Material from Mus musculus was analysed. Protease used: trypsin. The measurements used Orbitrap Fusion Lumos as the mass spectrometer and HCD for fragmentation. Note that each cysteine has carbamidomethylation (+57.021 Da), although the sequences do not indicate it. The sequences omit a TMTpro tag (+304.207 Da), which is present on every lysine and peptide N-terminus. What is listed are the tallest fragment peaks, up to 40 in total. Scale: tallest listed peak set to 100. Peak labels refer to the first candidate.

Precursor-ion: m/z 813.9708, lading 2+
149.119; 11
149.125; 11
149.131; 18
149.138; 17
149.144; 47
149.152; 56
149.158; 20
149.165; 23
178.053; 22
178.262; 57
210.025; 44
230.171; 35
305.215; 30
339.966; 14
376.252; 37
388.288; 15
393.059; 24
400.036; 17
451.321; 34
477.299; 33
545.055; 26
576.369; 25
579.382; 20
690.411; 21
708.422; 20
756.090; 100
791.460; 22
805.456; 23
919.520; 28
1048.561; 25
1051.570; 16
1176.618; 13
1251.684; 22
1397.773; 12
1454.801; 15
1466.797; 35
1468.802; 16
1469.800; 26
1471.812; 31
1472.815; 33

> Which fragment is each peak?
305.215: whole tag | 376.252: b(1) | 451.321: y(1) | 477.299: b(2) | 576.369: b(3) | 579.382: y(2) | 690.411: b(4) | 708.422: y(3) | 791.460: b(5) | 805.456: p-NH3(2+) | 919.520: b(6) | 1048.561: b(7) | 1051.570: y(6) | 1176.618: b(8) | 1251.684: y(8)

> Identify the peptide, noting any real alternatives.
ATVNTQEQK (secure)

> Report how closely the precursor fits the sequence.
Taking 813.9690 as the calculated m/z, the error equals +2.3 ppm.